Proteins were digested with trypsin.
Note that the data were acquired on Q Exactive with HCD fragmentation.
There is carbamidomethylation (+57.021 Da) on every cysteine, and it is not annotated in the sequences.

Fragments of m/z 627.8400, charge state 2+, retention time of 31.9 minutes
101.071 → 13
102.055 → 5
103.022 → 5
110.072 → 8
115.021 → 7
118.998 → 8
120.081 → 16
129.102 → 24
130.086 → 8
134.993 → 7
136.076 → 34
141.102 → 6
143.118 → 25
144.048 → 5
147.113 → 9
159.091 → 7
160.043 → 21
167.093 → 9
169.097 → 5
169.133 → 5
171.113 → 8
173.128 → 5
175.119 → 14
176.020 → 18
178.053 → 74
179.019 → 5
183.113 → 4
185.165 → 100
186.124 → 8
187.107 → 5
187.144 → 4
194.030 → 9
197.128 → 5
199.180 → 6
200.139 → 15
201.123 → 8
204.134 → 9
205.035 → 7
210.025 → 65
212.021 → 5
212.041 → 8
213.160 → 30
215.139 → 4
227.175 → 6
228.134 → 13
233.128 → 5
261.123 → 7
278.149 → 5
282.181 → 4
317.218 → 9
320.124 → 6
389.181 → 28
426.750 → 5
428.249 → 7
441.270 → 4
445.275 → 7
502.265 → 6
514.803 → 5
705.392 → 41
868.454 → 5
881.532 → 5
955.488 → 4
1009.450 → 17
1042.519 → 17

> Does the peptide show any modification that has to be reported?
None to report.

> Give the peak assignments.
- 185.165: a2
- 705.392: y6
- 136.076: imm. Y
- 213.160: b2
- 389.181: int PYQ
- 129.102: y1-H2O
- 1042.519: y9
- 101.071: imm. Q
- 147.113: y1
- 204.134: y2
- 317.218: y3
- 130.086: y1-NH3
- 186.124: y2-H2O
- 445.275: y4
- 428.249: y4-NH3
- 502.265: int PYQL
- 187.107: y2-NH3
- 868.454: y7
- 282.181: b3-H2O
- 955.488: y8

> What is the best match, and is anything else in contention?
{"LVSSYPYQLGK": "99%"}

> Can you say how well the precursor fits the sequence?
Error in ppm: -0.1 (calculated m/z 627.8401).

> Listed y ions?
y1, y2, y3, y4, y6, y7, y8 and y9.